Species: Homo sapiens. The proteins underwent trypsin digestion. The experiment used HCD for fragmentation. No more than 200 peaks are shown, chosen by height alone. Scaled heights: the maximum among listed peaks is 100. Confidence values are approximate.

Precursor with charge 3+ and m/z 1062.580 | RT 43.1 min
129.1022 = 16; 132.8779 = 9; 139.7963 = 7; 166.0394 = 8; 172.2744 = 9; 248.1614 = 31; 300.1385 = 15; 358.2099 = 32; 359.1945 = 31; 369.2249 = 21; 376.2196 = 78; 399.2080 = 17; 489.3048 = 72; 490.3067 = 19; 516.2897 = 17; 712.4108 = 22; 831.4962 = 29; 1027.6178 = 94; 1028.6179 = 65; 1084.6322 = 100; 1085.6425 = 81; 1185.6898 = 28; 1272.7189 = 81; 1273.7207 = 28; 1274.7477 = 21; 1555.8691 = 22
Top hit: VMSVVQTKPVQTSAVTGQASTGPVTQIIQTK selected as M+1
Certainty: 0.90
PTMs: none | Calculated mass: 3183.7173 Da | Matched intensity: 90% | Bond coverage: 10 of 30 | Protein: Host cell factor 1 (HCFC1, P51610) | Protein's organism: Homo sapiens
Assigned peaks:
m/z 248.1614: y2
m/z 376.2196: y3
m/z 489.3048: y4
m/z 831.4962: y7
m/z 1027.6178: y9
m/z 1084.6322: y10
m/z 1185.6898: y11
m/z 1272.7189: y12
m/z 516.2897: b5
m/z 1555.8691: b15
m/z 129.1022: y1-H2O
m/z 358.2099: y3-H2O
m/z 359.1945: y3-NH3
m/z 300.1385: b3-H2O
m/z 399.2080: b4-H2O
m/z 490.3067: y4 M+1
m/z 1028.6179: y9 M+1
m/z 1085.6425: y10 M+1
m/z 1273.7207: y12 M+1